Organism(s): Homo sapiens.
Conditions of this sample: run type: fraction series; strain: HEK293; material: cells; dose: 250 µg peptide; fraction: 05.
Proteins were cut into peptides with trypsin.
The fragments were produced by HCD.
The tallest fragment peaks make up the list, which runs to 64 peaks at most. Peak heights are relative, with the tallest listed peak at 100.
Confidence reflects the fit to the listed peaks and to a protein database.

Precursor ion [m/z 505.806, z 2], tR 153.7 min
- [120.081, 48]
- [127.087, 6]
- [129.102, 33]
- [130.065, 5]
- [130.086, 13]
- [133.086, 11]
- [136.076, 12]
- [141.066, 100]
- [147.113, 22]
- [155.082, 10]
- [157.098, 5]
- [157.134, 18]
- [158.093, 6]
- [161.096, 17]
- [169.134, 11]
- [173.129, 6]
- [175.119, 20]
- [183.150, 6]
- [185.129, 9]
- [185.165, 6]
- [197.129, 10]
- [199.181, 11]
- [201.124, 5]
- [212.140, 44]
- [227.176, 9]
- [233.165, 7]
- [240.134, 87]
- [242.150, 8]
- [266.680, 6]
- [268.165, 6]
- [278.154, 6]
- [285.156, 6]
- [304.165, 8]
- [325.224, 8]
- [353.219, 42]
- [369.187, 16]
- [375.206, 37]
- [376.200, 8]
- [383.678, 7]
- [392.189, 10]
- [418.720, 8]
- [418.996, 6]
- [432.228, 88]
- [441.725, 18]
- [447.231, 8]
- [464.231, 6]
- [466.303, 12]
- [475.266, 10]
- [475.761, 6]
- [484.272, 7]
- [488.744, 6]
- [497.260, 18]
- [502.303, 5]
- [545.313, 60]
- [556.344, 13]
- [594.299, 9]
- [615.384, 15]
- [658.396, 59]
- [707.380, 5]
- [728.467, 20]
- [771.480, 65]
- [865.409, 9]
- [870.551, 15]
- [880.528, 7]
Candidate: [+43.0058]-PVIILGPMK
Certainty: confident
Formula: C47H83N11O11S; Share of listed intensity explained: 62%; Order taken from the database: none
Ion assignments:
127.09  internal GP-28
129.10  y_1-18
130.09  y_1-17
141.07  b_1
147.11  y_1
155.08  internal GP
199.18  internal II-28
212.14  a_2
227.18  internal II
240.13  b_2
268.17  internal LGP
278.15  y_2
325.22  a_3
353.22  b_3
375.21  y_3
432.23  y_4
466.30  b_4
545.31  y_5
658.40  y_6
771.48  y_7
870.55  y_8